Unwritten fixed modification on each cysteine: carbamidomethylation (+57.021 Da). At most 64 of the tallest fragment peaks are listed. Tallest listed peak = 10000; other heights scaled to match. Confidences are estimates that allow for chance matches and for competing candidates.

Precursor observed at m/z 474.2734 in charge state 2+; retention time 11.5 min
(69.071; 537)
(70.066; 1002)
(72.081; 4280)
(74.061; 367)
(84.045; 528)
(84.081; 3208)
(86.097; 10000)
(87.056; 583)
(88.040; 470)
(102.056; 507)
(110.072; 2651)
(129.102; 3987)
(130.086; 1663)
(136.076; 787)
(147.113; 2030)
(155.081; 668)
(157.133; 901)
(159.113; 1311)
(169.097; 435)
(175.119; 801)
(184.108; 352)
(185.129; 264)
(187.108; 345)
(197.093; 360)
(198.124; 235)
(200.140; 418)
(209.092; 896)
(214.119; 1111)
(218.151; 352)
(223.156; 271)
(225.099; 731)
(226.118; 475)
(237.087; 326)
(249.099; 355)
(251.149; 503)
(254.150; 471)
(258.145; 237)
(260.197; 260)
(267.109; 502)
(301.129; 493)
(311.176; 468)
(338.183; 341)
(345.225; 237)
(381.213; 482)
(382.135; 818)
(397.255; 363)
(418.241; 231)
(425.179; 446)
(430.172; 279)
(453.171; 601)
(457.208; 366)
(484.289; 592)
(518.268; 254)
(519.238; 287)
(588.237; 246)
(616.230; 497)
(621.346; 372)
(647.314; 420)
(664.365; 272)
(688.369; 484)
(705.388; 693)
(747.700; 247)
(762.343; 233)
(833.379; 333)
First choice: VNIHSHIK (near certain, 99%)
Precursor error: -2.7 ppm
Explained intensity: 61%
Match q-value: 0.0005
Source protein: RuvB-like helicase (PF3D7_1106000, Q8IIU3)
Organism: Plasmodium falciparum
Neutral mass: 946.532 Da
Identified fragments: V immonium at 72.081, K-NH3 immonium at 84.081, L/I immonium at 86.097, N immonium at 87.056, H immonium at 110.072, y1-H2O at 129.102, y1-NH3 at 130.086, y1 at 147.113, b2-NH3 at 197.093, b2 at 214.119, IH-CO internal at 223.156, HS internal at 225.099, IH internal at 251.149, y2 at 260.197, y5++ at 311.176, IHS internal at 338.183, y3 at 397.255, y4 at 484.289, y5 at 621.346

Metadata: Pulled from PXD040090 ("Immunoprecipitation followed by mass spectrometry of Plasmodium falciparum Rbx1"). The origin of the sample is Plasmodium falciparum 3D7. Experimental condition: genotype: episomal PfRbx1-myc expression; treatment: Myc-Trap immunoprecipitation; extract: anti-Myc immunoprecipitate eluate. The protein sample was treated with trypsin for digestion. Note that the data were acquired on Q Exactive HF with HCD fragmentation.